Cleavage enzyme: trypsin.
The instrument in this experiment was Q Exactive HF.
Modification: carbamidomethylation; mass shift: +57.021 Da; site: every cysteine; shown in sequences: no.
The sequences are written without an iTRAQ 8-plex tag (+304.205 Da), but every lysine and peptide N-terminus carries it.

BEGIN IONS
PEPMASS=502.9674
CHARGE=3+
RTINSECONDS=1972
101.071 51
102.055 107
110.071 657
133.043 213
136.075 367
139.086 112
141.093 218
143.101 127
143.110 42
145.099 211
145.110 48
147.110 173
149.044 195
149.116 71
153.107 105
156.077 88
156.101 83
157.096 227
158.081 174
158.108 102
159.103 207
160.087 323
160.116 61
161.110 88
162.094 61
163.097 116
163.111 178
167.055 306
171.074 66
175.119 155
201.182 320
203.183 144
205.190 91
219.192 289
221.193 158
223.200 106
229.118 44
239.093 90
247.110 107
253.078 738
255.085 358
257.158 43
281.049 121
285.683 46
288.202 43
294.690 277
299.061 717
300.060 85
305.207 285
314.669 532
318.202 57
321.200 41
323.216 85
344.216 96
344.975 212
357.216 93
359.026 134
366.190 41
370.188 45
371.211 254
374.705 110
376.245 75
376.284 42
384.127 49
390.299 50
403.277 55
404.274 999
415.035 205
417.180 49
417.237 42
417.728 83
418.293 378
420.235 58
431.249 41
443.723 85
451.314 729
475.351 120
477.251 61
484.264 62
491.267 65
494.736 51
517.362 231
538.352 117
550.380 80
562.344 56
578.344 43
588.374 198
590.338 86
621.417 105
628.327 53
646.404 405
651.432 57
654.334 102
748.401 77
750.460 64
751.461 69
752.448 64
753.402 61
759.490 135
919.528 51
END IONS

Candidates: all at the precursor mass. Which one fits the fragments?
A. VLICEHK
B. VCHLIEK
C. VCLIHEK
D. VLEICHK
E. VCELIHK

VLEICHK, candidate D. The counts of b and y ions that match are 6 for A, 2 for B, 2 for C, 11 for D and 5 for E.

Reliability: 0.98
Ions assigned:
102.055 immonium E
110.071 immonium H
133.043 immonium C(cam)
294.690 y2^2
366.190 y3-NH3^2
374.705 y3^2
376.284 a1
404.274 b1
431.249 y4^2
451.314 y1
517.362 b2
588.374 y2
646.404 b3
748.401 y3
759.490 b4
919.528 b5